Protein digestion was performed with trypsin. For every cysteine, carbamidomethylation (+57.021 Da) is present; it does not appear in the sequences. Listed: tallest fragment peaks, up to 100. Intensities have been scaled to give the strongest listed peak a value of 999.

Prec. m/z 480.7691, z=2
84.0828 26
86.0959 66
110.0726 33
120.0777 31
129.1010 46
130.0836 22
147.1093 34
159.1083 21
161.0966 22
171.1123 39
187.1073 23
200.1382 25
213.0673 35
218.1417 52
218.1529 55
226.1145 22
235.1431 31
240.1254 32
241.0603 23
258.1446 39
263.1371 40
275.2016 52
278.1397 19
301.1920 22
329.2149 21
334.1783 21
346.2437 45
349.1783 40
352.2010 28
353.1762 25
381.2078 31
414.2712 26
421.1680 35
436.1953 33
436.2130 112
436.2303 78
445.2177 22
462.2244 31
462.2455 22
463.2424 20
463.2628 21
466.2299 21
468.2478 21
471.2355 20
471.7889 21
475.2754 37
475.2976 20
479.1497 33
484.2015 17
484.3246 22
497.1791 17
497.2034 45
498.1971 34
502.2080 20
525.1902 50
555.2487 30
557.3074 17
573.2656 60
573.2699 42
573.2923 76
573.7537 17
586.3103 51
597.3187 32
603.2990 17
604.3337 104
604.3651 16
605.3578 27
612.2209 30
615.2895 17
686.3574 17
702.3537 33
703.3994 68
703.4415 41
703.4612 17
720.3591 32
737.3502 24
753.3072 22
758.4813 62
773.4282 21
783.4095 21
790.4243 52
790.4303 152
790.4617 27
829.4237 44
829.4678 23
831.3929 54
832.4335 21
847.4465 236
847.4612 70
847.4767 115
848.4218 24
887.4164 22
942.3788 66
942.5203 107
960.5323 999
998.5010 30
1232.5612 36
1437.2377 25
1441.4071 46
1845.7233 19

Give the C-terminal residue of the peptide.
K = lysine.

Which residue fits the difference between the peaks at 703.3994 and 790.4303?
A residue mass of 87.0320, that of serine (S), matches the observed gap of 87.0309.

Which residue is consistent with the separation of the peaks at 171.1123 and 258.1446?
A gap of 87.0323 fits serine (S), residue mass 87.0320.

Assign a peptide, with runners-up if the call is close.
LGSVEEAKK, probability 95%

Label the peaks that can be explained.
86.0959 -> imm. L/I | 129.1010 -> y1-H2O | 171.1123 -> b2 | 258.1446 -> b3 | 329.2149 -> y3-NH3 | 346.2437 -> y3 | 352.2010 -> y6++ | 468.2478 -> b5-H2O | 586.3103 -> y5-H2O | 604.3337 -> y5 | 615.2895 -> b6 | 703.3994 -> y6 | 790.4303 -> y7 | 847.4465 -> y8 | 960.5323 -> parent

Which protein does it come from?
Cytochrome-c oxidase, cbb3-type subunit II (ccoO, A0A496JFL0, Helicobacter pylori), residues 172 to 180; number of other genes with the same peptide: 4.

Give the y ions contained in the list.
y3, y5, y6, y7 and y8.

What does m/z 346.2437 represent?
The identity of the m/z 346.2437 peak is y3: the last 3 residues (AKK), charge 1+.

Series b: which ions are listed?
b2, b3 and b6.